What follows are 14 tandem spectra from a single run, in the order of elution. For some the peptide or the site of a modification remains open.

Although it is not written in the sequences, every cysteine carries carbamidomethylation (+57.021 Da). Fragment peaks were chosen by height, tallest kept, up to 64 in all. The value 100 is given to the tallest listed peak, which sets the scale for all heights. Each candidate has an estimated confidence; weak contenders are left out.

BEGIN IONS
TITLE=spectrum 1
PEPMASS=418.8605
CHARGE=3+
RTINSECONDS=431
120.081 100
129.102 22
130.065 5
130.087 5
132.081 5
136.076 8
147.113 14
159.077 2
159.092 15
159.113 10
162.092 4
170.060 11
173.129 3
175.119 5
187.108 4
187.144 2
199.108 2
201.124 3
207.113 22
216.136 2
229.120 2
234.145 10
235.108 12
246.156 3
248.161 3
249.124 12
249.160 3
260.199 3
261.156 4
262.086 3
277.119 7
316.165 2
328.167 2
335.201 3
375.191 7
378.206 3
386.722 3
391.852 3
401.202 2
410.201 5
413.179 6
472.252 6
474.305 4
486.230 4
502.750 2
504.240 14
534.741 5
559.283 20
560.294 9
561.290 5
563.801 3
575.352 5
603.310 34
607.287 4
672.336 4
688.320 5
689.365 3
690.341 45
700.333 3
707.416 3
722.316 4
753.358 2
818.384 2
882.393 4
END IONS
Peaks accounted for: y1 +K 147.113, y2 +S 234.145, y6 753.358, y7 +E 882.393, y9^2 +SV 534.741, y1-H2O 129.102, y1-NH3 130.087, y2-H2O 216.136, y5-NH3 607.287, y7-CH4SO 818.384, y9-CH4SO^2 502.750, precursor-NH3^3 413.179, immonium W 159.092
Peptide call: WSVEEM(ox)KDSK
Match confidence: favoured, 75%

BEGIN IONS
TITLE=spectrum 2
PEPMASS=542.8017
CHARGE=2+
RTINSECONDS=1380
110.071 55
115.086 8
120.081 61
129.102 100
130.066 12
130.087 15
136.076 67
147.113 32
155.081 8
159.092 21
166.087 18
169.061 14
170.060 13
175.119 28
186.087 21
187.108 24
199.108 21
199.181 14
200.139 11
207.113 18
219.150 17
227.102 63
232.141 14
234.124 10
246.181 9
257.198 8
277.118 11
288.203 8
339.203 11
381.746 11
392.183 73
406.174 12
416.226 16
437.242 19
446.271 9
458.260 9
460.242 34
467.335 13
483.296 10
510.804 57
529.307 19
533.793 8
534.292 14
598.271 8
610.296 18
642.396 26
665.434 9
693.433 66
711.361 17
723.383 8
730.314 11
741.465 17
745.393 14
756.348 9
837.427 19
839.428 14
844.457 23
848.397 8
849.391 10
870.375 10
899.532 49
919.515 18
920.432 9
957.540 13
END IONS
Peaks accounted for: y1 +K 147.113, y2 +V 246.181, b5 711.361, b6 +Q 839.428, y1-H2O 129.102, y1-NH3 130.087, precursor-CH4SO^2 510.804, precursor-H2O^2 533.793, precursor-NH3^2 534.292, immonium F 120.081
Peptide call: RLFFM(ox)QVK
Match confidence: uncertain, 55%

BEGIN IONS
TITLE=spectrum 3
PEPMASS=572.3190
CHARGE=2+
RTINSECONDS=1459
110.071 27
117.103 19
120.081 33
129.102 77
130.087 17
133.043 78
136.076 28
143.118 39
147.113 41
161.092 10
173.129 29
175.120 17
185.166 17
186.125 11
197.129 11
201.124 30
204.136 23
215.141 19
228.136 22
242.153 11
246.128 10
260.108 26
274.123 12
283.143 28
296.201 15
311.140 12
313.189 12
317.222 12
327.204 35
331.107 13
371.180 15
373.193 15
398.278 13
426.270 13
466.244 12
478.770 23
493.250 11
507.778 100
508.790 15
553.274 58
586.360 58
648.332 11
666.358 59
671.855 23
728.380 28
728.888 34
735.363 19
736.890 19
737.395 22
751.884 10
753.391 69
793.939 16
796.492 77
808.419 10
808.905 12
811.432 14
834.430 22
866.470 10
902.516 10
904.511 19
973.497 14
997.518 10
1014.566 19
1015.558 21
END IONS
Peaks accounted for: none made
Peptide call: none found

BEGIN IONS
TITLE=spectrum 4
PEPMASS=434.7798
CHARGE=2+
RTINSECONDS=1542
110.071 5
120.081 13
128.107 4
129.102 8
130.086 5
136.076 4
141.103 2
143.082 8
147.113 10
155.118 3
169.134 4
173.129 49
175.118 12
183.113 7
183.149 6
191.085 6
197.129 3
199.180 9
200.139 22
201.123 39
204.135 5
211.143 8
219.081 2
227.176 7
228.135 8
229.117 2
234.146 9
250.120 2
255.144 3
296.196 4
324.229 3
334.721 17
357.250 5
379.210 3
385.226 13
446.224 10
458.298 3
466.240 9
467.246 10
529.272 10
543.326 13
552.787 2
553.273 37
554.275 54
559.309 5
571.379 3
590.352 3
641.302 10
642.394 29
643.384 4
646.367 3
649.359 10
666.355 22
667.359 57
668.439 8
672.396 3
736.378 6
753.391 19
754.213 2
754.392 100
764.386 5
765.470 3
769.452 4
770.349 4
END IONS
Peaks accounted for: y1 +K 147.113, y3 +PL 357.250, y4 +T 458.298, y5 +L 571.379, y6 +P 668.439, y6^2 334.721, b2 +VT 201.123, y1-H2O 129.102, y1-NH3 130.086, b2-H2O 183.113, a2 173.129
Peptide call: VTPLTPLK
Match confidence: favoured, 80%

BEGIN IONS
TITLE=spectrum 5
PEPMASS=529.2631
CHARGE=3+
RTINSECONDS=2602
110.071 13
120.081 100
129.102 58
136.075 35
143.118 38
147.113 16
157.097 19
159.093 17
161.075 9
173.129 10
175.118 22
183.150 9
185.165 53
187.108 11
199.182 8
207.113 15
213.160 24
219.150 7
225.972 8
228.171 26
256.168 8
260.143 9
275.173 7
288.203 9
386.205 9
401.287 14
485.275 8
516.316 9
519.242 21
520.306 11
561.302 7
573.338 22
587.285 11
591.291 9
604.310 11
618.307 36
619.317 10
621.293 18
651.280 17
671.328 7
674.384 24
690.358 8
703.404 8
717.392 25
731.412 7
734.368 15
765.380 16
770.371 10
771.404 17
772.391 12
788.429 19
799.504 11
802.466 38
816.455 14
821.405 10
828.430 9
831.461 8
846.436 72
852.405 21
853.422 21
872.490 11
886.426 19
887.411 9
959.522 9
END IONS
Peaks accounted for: y1 +K 147.113, y2 +Q 275.173, y4 +DE 519.242, y5 +V 618.307, y6 +F 765.380, y7 +S 852.405, b5 621.293, b6 +L 734.368, b7 +S 821.405, y1-H2O 129.102, y3-H2O 386.205, immonium F 120.081
Peptide call: TKEDFLSFVDEQK
Match confidence: secure, 98%
Modified residues: none; Calculated mass: 1584.7672 Da; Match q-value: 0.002
Further peaks fit a co-eluting peptide: VIELWEAAK [z=2] - b2 213.160, y5 604.310, y6 717.392, y7 846.436, y8 959.522

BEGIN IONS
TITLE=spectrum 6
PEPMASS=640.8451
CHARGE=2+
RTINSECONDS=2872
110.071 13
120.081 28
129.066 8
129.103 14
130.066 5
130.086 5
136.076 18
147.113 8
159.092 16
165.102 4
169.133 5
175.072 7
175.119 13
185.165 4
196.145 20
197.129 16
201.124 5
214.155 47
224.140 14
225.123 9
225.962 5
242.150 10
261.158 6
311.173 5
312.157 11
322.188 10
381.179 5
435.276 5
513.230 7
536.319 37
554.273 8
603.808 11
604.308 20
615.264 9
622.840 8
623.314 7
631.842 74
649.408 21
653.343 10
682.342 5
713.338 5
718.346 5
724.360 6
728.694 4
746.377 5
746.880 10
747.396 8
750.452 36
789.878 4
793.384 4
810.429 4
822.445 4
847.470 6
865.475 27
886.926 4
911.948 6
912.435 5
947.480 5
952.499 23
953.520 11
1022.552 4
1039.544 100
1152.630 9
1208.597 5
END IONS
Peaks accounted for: none made
Peptide call: unidentified

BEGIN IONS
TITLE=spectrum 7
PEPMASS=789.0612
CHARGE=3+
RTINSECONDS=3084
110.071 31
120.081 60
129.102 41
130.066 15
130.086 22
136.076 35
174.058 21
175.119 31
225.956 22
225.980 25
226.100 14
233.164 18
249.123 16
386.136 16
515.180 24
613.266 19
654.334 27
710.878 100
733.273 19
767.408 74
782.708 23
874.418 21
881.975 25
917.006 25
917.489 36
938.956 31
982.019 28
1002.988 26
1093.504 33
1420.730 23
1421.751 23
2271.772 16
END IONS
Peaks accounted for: y1 +R 175.119, y6 654.334, y12 1420.730, y12^2 710.878, y13^2 +I 767.408, y16^2 +AEV 917.006, b1 +(ac)-M 174.058, b6 733.273, b3-H2O 386.136, b4-H2O 515.180, immonium H 110.071
Peptide call: (ac)-METEAEVIPIWQNKPHGSTR
Match confidence: probable, 90%
Modified residues: acetylation on the N-terminus; Calculated mass: 2364.1532 Da; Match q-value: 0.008

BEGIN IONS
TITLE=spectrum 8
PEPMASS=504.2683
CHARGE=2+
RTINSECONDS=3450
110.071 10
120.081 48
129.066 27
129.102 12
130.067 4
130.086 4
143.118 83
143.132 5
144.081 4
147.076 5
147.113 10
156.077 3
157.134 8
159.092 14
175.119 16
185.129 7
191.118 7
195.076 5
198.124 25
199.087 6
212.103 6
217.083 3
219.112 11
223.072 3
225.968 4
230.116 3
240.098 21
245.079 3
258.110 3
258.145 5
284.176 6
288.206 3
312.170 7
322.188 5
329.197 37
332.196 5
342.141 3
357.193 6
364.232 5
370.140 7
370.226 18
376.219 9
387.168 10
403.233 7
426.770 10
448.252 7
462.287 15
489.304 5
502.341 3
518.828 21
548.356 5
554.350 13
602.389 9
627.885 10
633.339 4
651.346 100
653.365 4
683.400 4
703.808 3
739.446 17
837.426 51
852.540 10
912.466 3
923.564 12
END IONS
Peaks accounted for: none made
Peptide call: not identified
Some peaks fit a peptide that may have been co-isolated: EQFALALHLITQK [z=3] - y1 147.113, b2 258.110, y3 376.219, y4 489.304, y5 602.389, y6 739.446, y8 923.564

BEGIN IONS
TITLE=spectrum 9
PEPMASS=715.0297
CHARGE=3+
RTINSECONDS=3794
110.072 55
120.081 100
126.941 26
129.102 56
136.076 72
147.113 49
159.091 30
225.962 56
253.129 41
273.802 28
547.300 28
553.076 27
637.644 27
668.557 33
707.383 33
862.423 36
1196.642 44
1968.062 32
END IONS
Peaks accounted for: none made
Peptide call: unknown

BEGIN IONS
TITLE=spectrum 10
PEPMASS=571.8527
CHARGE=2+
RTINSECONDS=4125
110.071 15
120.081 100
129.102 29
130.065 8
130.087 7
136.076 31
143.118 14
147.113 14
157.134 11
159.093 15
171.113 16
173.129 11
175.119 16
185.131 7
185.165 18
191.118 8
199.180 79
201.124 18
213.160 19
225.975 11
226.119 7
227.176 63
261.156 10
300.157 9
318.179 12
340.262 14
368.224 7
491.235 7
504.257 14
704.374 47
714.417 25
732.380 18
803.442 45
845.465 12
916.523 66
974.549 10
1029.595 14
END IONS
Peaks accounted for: y1 +K 147.113, y2 +N 261.156, y3 +G 318.179, y4 +W 504.257, y6 +SL 704.374, y7 +V 803.442, y8 +L 916.523, b2 +LL 227.176, b3 +L 340.262, y1-H2O 129.102, y1-NH3 130.087, a2 199.180, SL-CO internal 173.129, LV-CO internal 185.165, SL internal 201.124, LV internal 213.160, immonium W 159.093
Peptide call: LLLVSLWGNK
Match confidence: secure, 99%
Modified residues: none; Calculated mass: 1141.6859 Da; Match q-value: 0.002

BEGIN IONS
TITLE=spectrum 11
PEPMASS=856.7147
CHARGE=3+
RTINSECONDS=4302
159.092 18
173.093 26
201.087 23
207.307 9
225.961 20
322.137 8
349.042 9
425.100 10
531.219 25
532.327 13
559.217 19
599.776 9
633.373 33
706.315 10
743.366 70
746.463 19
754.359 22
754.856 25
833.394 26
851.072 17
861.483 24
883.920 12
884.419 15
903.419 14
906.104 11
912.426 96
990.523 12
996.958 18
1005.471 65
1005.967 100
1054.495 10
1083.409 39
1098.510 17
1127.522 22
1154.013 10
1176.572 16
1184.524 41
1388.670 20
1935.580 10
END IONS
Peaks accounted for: none made
Peptide call: none found

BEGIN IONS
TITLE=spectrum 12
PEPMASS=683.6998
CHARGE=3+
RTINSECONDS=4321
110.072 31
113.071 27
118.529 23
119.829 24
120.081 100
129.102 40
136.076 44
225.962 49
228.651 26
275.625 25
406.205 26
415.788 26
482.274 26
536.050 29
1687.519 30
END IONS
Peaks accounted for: none made
Peptide call: not identified

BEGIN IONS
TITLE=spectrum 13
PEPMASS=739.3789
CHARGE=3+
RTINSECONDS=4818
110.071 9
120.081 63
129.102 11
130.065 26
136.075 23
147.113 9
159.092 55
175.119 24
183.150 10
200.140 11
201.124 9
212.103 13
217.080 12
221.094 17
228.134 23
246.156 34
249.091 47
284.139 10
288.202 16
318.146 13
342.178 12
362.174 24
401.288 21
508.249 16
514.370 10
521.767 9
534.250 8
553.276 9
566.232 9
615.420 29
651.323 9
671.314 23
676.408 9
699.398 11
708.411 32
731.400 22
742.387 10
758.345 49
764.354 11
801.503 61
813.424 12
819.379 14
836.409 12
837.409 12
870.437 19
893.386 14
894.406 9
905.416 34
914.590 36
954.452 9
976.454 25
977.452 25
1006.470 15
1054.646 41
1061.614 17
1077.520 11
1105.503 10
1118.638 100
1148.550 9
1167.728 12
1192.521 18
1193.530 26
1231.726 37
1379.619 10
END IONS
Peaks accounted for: none made
Peptide call: no peptide assigned
Some peaks fit a peptide that may have been co-isolated: LNNPNPWWSEAFSYFDAR [z=3] - y1 175.119, b2 228.134, y2 246.156, b3 342.178, y4 508.249, b5 553.276, y5 671.314, y6 758.345, b7 836.409, y7 905.416, y8 976.454, y10 1192.521

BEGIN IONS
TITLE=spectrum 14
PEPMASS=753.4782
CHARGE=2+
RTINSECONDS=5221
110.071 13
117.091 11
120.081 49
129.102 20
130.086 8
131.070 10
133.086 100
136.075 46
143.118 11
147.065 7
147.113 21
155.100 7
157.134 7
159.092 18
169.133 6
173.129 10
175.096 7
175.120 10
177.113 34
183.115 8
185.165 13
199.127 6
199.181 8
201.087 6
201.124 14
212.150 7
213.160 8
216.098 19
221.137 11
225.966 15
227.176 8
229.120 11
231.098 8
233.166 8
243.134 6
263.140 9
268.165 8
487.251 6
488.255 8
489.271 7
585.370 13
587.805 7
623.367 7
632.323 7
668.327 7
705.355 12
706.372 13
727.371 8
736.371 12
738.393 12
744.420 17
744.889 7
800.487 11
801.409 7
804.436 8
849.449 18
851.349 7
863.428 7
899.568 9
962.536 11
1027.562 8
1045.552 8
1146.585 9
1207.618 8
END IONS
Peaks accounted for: none made
Peptide call: unassigned

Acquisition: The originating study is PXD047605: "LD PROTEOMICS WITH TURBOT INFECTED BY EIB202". The sample was taken from Scophthalmus maximus. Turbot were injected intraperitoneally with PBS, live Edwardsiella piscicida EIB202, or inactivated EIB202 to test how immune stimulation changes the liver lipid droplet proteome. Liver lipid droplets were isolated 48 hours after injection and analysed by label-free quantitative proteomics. The sample: material: liver lipid droplets; time: 48 hours post-injection; treatment: PBS injection (control). Proteolytic enzyme: trypsin. The mass spectrometer used was Q Exactive HF, with HCD as the fragmentation method.